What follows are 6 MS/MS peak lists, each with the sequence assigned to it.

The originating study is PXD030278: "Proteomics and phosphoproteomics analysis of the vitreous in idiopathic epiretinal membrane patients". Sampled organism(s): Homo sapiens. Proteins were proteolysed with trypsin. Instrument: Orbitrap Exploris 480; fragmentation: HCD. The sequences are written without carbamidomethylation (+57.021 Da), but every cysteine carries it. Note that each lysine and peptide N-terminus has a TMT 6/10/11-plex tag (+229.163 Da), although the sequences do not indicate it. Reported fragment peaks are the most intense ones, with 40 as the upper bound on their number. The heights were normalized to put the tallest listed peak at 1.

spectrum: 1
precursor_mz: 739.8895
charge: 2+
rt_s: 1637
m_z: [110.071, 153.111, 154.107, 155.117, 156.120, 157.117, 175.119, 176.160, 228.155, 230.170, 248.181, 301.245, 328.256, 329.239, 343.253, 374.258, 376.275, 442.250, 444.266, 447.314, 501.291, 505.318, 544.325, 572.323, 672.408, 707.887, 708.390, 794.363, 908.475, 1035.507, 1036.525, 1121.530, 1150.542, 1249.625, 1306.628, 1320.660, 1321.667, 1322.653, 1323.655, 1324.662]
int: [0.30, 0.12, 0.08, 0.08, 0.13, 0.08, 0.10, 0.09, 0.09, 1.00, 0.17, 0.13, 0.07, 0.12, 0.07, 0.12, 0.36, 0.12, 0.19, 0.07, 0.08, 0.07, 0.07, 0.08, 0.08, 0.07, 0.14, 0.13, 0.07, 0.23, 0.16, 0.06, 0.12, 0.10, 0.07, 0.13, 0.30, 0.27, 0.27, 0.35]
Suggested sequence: VDGALCM(ox)E(-h2o)K (85%); or something else (15%)
Precursor error: -2.0 ppm | Observed mass: 1477.764 Da
Annotated peaks: 230.17 intact tag, 301.25 a1, 329.24 b1, 376.28 y1, 444.27 b2, 501.29 b3, 544.33 a4, 572.32 b4, 707.89 parent-CH4SO++, 794.36 y4, 1035.51 y7, 1150.54 y8

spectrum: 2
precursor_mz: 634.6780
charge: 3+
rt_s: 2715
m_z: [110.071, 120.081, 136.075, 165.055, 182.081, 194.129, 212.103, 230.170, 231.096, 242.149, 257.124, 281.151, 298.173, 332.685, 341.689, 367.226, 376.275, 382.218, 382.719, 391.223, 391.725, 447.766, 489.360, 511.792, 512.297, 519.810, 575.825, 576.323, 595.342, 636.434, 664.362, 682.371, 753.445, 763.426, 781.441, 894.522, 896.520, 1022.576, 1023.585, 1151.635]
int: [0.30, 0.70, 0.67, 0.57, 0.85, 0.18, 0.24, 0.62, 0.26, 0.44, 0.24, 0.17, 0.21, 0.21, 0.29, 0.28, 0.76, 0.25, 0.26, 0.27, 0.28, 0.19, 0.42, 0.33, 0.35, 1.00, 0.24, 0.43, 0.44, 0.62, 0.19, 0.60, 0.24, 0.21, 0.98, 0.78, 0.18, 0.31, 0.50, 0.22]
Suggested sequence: HLDSVLQQLQTEVY (99%)
Precursor error: +1.3 ppm | Observed mass: 1901.012 Da
Annotated peaks: 110.07 H immonium, 136.08 Y immonium, 182.08 y1, 230.17 intact tag, 231.10 TE internal, 242.15 LQ internal, 257.12 QQ internal, 281.15 y2, 298.17 b3++, 332.69 b4-H2O++, 341.69 b4++, 367.23 b1, 382.22 b5-H2O++, 391.22 b5++, 391.73 b5++ iso1, 447.77 b6++, 511.79 b7++, 512.30 b7++ iso1, 575.83 b8++, 595.34 b3, 664.36 b4-H2O, 682.37 b4, 753.45 a5, 763.43 b5-H2O, 781.44 b5, 894.52 b6, 1022.58 b7

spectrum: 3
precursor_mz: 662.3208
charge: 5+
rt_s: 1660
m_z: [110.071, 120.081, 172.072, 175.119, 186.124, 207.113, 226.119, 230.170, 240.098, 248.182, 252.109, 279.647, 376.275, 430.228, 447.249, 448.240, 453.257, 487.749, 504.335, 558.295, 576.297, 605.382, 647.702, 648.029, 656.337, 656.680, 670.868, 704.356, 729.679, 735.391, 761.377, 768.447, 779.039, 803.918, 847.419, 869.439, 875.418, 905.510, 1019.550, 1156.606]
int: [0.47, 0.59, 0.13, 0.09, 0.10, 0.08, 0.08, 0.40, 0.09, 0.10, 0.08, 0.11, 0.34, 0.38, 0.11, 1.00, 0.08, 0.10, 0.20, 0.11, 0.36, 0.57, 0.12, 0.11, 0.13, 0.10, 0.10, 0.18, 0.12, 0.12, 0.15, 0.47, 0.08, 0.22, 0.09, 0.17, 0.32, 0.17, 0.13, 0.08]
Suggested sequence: W(diox)QQGNVFSCSVM(ox)HEALHNHYTQK (90%)
Precursor error: -0.9 ppm | Observed mass: 3306.568 Da
Annotated peaks: 110.07 H immonium, 120.08 F immonium, 172.07 GN internal, 230.17 intact tag, 252.11 HN internal, 376.28 y1, 448.24 b1, 453.26 y5++, 504.34 y2, 576.30 b2, 605.38 y3, 670.87 y9++, 704.36 b3, 729.68 y16+++, 735.39 y10++, 761.38 b4, 768.45 y4, 803.92 y11++, 875.42 b5, 905.51 y5, 1019.55 y6, 1156.61 y7

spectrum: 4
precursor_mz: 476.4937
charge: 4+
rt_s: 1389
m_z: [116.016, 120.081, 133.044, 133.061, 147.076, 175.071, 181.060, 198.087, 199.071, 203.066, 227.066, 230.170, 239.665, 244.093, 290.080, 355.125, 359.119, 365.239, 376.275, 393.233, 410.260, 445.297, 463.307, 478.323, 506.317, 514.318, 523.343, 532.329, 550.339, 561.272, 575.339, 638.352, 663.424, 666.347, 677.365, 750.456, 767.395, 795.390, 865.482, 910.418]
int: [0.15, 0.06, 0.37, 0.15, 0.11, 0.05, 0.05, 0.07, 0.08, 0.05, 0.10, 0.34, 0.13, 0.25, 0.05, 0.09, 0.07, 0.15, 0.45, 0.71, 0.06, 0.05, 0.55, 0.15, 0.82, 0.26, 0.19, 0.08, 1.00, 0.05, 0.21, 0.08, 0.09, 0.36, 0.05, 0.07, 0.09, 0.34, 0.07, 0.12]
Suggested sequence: YICEN(deam)QDSISSK (95%)
Precursor error: +0.6 ppm | Observed mass: 1901.946 Da
Annotated peaks: 133.04 C(cam) immonium, 147.08 SS-CO internal, 175.07 SS internal, 203.07 DS internal, 230.17 intact tag, 244.09 N(deam)Q internal, 290.08 CE internal, 359.12 N(deam)QD internal, 365.24 a1, 376.28 y1, 393.23 b1, 445.30 y2-H2O, 463.31 y2, 478.32 a2, 506.32 b2, 532.33 y3-H2O, 550.34 y3, 638.35 a3, 663.42 y4, 666.35 b3, 750.46 y5, 767.40 a4, 795.39 b4, 865.48 y6, 910.42 b5

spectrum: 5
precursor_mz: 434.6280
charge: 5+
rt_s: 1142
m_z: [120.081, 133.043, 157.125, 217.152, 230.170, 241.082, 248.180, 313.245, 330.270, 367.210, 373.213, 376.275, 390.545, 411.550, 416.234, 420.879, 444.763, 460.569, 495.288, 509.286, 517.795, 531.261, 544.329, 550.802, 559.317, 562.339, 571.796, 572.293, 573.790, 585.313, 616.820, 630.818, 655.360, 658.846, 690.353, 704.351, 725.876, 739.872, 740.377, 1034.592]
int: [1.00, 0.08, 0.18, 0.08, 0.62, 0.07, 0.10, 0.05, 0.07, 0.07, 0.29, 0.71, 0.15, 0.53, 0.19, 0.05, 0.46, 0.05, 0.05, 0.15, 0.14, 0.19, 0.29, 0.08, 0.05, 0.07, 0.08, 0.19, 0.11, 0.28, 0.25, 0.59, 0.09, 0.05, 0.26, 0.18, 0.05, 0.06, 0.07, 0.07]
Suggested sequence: ADDKET(-h2o)CFAEEGK (85%); or something else (15%)
Precursor error: +0.4 ppm | Observed mass: 2168.104 Da
Annotated peaks: 120.08 F immonium, 133.04 C(cam) immonium, 217.15 y2++, 230.17 intact tag, 376.28 y1, 416.23 b2, 444.76 b4++, 509.29 b5++, 531.26 b3, 544.33 y3-H2O, 550.80 b6++, 562.34 y3, 630.82 b7++, 704.35 b8++, 739.87 b9++, 740.38 b9++ iso1

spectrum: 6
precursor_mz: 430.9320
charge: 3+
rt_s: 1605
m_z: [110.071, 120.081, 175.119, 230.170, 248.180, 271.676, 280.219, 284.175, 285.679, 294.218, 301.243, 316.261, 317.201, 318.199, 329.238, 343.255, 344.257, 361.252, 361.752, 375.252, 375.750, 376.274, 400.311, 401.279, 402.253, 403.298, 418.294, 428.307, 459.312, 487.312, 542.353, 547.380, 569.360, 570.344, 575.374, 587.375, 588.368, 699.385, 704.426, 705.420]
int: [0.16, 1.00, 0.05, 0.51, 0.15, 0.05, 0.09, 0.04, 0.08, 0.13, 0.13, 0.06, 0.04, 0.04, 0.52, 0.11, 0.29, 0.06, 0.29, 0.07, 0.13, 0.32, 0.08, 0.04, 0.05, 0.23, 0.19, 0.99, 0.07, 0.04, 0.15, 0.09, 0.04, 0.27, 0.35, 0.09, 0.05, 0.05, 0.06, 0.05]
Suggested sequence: VVFEQT(-h2o)K (90%)
Precursor error: -0.6 ppm | Observed mass: 1289.774 Da
Annotated peaks: 120.08 F immonium, 230.17 intact tag, 285.68 y3-NH3++, 301.24 a1, 329.24 b1, 376.27 y1, 400.31 a2, 428.31 b2, 459.31 y2, 547.38 a3, 569.36 y3-H2O, 570.34 y3-NH3, 575.37 b3, 587.38 y3, 699.39 y4-NH3